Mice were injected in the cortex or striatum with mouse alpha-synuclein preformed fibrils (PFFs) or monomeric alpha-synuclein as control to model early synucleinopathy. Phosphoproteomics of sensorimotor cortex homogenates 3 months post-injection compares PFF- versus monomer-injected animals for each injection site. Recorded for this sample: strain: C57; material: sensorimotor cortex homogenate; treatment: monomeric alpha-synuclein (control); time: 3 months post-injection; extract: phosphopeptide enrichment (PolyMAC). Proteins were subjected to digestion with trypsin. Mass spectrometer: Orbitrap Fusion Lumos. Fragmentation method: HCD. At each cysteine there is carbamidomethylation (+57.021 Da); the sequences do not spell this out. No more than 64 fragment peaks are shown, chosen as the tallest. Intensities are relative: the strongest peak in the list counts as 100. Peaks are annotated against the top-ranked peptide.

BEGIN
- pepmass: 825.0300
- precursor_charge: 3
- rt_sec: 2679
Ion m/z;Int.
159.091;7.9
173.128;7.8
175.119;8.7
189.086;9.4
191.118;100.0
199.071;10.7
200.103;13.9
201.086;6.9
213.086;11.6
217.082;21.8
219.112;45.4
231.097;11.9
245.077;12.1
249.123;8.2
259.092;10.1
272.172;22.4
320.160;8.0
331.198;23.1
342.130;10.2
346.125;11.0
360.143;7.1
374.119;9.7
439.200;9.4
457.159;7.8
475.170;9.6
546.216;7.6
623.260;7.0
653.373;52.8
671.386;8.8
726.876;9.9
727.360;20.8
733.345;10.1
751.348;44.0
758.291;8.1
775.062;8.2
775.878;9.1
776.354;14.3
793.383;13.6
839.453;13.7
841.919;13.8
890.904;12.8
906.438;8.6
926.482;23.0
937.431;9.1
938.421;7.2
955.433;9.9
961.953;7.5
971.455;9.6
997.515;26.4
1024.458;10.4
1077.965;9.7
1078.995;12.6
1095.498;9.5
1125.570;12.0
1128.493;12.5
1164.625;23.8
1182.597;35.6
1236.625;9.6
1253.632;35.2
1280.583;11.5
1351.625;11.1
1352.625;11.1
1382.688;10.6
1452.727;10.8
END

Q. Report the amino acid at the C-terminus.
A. Residue: lysine (K).

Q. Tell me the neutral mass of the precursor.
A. 2472.068 Da, i.e. (m/z − 1.00728) × 3.

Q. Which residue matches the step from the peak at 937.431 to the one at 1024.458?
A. The gap equals 87.027 and corresponds to serine (S), which has a residue mass of 87.032.

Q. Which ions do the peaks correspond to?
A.
y3 +PSK: 331.198
y6 +PRS(ph): 751.348
y7 +W: 937.431
y8 +S: 1024.458
y9 +A: 1095.498
y11 +GQ: 1280.583
y12 +A: 1351.625
y16^2+: 890.904
y17^2+ +E: 955.433
b2 +AF: 219.112
b3 +T: 320.160
y6-H3PO4: 653.373
y6-H2O: 733.345
y7-H3PO4: 839.453
y8-H3PO4: 926.482
y9-H3PO4: 997.515
y10-H3PO4: 1125.570
y11-H3PO4: 1182.597
y12-H3PO4: 1253.632
y14-H3PO4: 1452.727
y14-H3PO4^2+: 726.876
y16-H3PO4^2+: 841.919
y17-H3PO4^2+: 906.438
y20-H3PO4^2+: 1078.995
b5-H2O: 546.216
a2: 191.118
int(TD-CO): 189.086
int(TD-H2O): 199.071
int(AQ): 200.103
int(EA): 201.086
int(ET-H2O): 213.086
int(TD): 217.082
int(ET): 231.097
int(DE): 245.077
int(FT): 249.123
int(EE): 259.092
int(EET-H2O): 342.130
int(TDE): 346.125
int(EET): 360.143
int(DEE): 374.119
int(TDEE): 475.170
W immonium: 159.091
y12 iso1: 1352.625

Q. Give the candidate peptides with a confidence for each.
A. AFTDEETEAQAGQASWPRS(ph)PSK
Confidence in the match: 95%
Lower-ranked matches: -

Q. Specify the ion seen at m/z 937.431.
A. The identity of the m/z 937.431 peak is y7: the last 7 residues (WPRSPSK), charge 1+.

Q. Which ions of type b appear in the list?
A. b2 and b3.